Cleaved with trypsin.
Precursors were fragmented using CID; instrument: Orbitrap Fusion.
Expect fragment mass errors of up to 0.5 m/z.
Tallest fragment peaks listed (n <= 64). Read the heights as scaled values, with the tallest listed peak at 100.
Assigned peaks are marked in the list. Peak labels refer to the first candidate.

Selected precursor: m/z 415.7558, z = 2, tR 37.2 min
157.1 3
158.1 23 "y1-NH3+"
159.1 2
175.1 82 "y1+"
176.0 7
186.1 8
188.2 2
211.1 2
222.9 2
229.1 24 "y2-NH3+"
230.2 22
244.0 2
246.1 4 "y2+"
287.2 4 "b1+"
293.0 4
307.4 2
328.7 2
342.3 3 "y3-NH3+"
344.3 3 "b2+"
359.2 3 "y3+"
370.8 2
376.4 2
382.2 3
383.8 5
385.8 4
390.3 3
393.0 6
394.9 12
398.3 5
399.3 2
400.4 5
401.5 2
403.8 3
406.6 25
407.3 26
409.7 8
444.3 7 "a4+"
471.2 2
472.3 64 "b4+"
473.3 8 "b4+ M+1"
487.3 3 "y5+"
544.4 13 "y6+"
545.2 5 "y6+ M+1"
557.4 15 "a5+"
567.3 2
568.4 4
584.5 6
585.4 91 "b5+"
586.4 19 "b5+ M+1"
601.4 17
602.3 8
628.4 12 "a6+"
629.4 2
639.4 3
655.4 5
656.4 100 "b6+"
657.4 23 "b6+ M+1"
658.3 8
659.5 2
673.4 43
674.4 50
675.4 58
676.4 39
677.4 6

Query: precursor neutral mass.
829.497 Da; that is (m/z − 1.00728) times 2.

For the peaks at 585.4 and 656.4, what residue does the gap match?
The gap comes to 71.0. The residue that fits is alanine (A), residue mass 71.0.

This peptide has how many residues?
The peptide has 7 residues.

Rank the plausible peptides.
(tmt)-GGGALAR
P(correct): 95%

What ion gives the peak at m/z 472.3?
The identity of the m/z 472.3 peak is b4+: the first 4 residues (GGGA), charge 1+.

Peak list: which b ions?
b1, b2, b4, b5 and b6.